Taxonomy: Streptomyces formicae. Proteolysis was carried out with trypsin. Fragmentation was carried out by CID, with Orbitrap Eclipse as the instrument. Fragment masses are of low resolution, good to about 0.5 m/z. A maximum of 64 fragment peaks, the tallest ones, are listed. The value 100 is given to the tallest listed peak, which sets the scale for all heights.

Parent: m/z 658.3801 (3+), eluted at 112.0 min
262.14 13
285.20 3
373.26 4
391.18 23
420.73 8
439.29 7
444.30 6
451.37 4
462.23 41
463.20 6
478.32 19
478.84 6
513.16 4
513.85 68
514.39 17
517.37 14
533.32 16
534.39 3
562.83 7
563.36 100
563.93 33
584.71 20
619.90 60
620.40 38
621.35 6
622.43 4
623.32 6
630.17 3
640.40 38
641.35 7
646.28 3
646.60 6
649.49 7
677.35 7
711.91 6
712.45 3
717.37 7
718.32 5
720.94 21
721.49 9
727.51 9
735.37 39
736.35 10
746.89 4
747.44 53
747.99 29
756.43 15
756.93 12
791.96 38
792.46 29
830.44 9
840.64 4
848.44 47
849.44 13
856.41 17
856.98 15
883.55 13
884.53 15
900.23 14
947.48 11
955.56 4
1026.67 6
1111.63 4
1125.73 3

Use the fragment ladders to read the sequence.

The precursor at m/z 658.3801 with charge 3+ has a neutral mass of 1972.118 Da.

y ladder, starting at 19.018 for water plus a proton, read from the C-terminus:
y2 262.14: +243.12 = maybe D + Q, or E + N, or G + W, or R + S; order not shown
y3 391.18: +129.04 = E
y4 462.23: +71.05 = A
y5 533.32: +71.09 = A
y6 620.40: +87.08 = S
y7 735.37: +114.97 = D
y8 848.44: +113.07 = L/I
y9 947.48: +99.04 = V
Delta (MH+ - last y): 1025.65 = unidentified residues

The b series is read from the N-terminus and starts from a proton (1.007):
b2 517.37: +516.36 = maybe D + P, or L/I + V, after taking off the terminal +304.21; order not shown
b4 727.51: +210.14 = maybe L/I + P; order not shown
b5 840.64: +113.13 = L/I
b6 955.56: +114.92 = D
b7 1026.67: +71.11 = A
b8 1125.73: +99.06 = V

So far the sequence reads (516.36 Da)(210.14 Da)LDAVLDSAAE(243.12 Da), with masses in place of the unread parts. Mass does not tell L from I, so L stands for either.

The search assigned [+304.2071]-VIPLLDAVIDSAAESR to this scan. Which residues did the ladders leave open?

- [+304.2071]-VI: calculated 516.360, observed 516.36
- PL: calculated 210.137, observed 210.14
- SR: calculated 243.133, observed 243.12
Total: 1972.117 Da calculated, 1972.118 Da from the precursor.

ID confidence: firm
Fragment matches: {"262.14": "y2 +SR", "391.18": "y3 +E", "462.23": "y4 +A", "533.32": "y5 +A", "620.40": "y6 +S", "735.37": "y7 +D", "848.44": "y8 +I", "947.48": "y9 +V", "517.37": "b2 +[+304.2071]-VI", "727.51": "b4 +PL", "840.64": "b5 +L", "955.56": "b6 +D", "478.32": "b6++", "1026.67": "b7 +A", "513.85": "b7++", "1125.73": "b8 +V", "563.36": "b8++", "619.90": "b9++ +I", "677.35": "b10++ +D", "720.94": "b11++ +S", "756.43": "b12++ +A", "791.96": "b13++ +A", "856.41": "b14++ +E", "900.23": "b15++ +S", "373.26": "y3-H2O", "444.30": "y4-H2O", "717.37": "y7-H2O", "830.44": "y8-H2O", "711.91": "b11-H2O++", "747.44": "b12-H2O++", "463.20": "y4 isotope", "534.39": "y5 isotope", "621.35": "y6 isotope", "736.35": "y7 isotope", "849.44": "y8 isotope"}